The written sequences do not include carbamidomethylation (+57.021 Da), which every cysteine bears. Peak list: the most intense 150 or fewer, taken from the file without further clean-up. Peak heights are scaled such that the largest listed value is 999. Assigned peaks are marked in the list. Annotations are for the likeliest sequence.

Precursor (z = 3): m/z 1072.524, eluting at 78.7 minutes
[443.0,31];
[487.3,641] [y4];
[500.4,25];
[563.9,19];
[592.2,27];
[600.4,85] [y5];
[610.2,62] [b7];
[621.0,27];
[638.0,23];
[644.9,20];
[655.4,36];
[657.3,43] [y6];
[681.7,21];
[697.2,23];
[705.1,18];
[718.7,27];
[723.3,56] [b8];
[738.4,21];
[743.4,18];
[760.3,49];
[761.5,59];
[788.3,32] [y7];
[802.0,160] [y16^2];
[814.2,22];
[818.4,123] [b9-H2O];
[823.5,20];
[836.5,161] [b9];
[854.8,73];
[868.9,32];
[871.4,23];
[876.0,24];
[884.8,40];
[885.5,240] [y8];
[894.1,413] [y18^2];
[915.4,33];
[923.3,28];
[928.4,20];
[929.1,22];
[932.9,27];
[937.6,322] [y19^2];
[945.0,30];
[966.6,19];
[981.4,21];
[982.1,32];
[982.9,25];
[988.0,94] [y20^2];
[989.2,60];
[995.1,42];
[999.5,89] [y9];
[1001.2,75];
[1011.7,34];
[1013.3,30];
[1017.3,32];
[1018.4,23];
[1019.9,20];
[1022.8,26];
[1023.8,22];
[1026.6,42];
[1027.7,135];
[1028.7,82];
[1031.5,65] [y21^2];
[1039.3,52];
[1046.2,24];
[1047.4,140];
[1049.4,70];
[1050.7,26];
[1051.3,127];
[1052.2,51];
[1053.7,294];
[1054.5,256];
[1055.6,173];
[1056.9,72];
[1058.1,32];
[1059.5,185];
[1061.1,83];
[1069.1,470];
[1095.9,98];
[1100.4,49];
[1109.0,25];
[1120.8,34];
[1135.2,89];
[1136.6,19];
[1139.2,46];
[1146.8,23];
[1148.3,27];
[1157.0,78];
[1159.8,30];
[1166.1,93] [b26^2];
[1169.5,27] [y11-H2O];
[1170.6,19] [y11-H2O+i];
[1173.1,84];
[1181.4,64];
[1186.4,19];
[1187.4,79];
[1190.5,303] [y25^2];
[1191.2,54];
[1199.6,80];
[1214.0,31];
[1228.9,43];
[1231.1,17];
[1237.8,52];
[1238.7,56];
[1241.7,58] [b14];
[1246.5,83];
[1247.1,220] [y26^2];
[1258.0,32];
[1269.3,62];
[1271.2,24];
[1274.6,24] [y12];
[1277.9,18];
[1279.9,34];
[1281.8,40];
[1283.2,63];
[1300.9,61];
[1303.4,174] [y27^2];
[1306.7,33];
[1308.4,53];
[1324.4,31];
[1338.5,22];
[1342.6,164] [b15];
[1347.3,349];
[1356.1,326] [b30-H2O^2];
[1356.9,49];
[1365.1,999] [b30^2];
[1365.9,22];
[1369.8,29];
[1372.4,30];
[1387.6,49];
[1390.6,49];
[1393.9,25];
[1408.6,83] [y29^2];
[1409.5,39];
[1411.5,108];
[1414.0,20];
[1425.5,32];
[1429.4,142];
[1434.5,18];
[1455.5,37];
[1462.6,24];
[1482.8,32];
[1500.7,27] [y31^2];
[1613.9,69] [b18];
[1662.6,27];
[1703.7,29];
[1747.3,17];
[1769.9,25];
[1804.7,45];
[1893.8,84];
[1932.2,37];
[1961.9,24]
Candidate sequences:
1) GASPSPIIISGSSSTSPSGPSSSSTNPMGIPTNR, probability 0.99
Elemental formula: C132H219N39O52S | Explained intensity: 44% | Backbone bonds with an ion: 17 of 33 | Precursor neutral mass: 3214.550 Da | Residues the ladder does not order: G1-S3, P4-S5, P6-I7, S10-S13, P17-S18, G19-S22, S23-T25, P31-R34

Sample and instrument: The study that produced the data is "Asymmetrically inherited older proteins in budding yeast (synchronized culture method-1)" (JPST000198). Taxon: Saccharomyces cerevisiae. Sample details: material: daughter cells; treatment: alpha-factor synchronization; time: one cell cycle after G1 release; fraction: fraction 23. The protein sample was treated with trypsin for digestion. Which instrument? LTQ Orbitrap. Low-resolution MS/MS; allow 0.5 m/z on fragment masses.